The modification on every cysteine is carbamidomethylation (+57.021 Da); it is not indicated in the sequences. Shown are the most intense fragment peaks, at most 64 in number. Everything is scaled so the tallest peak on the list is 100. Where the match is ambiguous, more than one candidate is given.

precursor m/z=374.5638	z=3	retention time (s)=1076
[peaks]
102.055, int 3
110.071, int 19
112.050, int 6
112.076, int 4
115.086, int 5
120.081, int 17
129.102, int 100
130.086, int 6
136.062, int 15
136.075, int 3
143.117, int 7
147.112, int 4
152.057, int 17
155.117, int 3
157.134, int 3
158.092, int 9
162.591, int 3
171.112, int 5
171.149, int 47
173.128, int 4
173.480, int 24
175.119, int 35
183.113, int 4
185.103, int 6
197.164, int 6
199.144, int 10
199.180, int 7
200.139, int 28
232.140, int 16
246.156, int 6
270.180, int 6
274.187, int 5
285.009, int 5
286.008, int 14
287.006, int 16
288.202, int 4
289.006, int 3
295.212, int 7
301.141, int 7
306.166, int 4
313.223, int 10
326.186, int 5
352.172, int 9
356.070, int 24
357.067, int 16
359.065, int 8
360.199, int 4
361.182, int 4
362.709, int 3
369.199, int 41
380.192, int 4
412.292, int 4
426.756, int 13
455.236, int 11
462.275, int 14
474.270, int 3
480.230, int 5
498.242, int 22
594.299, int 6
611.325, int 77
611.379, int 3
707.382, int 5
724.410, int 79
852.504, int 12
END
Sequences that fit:
  VVAKILEHGR (confidence 0.99)
Error: -1.9 ppm; Bonds covered: 8 of 9; Protein: Large ribosomal subunit protein bL21 (rplU, T0BY32); Observed mass: 1120.670 Da; Order not shown by the fragments: none
Marked peaks:
175.119 → y1
232.140 → y2
369.199 → y3
185.103 → y3(2+)
498.242 → y4
611.325 → y5
306.166 → y5(2+)
724.410 → y6
362.709 → y6(2+)
852.504 → y7
426.756 → y7(2+)
462.275 → y8(2+)
199.144 → b2
270.180 → b3
158.092 → y1-NH3
352.172 → y3-NH3
480.230 → y4-H2O
594.299 → y5-NH3
707.382 → y6-NH3
171.149 → a2
143.117 → int. VA-CO
171.112 → int. VA
200.139 → int. AK
313.223 → int. AKI
380.192 → int. LEH
412.292 → int. VAKI
102.055 → imm E
110.071 → imm H

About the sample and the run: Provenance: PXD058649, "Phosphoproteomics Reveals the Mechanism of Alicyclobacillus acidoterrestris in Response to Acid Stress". Taxon: Alicyclobacillus acidoterrestris. Sample conditions: material: cells; medium: AAM medium. Protease used: trypsin. Spectra were recorded on Q Exactive HF using HCD fragmentation.